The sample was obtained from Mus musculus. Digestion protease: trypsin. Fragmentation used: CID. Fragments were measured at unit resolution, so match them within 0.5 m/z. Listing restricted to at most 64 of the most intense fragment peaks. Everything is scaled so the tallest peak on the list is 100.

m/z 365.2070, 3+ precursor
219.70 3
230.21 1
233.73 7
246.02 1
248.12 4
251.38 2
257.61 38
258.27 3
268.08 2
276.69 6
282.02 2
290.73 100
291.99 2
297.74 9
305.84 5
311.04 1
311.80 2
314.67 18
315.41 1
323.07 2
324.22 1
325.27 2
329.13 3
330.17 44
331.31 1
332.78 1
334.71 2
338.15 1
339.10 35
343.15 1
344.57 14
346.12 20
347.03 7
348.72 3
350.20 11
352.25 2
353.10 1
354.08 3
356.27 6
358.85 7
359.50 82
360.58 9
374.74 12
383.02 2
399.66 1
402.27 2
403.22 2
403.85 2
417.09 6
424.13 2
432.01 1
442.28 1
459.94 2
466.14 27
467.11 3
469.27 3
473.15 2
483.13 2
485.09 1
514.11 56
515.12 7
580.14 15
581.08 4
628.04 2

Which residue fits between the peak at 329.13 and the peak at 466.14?
The residue matching the gap of 137.01 is histidine (H), residue mass 137.06.

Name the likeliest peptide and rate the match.
[TMT6plex]-VHNPAGNR
Match confidence: 0.99
Other possibilities: nothing close

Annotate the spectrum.
346.12	y3
417.09	y4
514.11	y5
257.61	y5(2+)
314.67	y6(2+)
329.13	b1
466.14	b2
580.14	b3
290.73	b3(2+)
339.10	b4(2+)
374.74	b5(2+)
330.17	b4-H2O(2+)
467.11	b2+i
515.12	y5+i
581.08	b3+i

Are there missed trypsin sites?
There are none.

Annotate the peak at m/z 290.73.
mz=290.73; ion=b3(2+); description=the first 3 residues (VHN), charge 2+

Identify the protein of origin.
Testin (Tes, Q921W7), residues 205 to 212.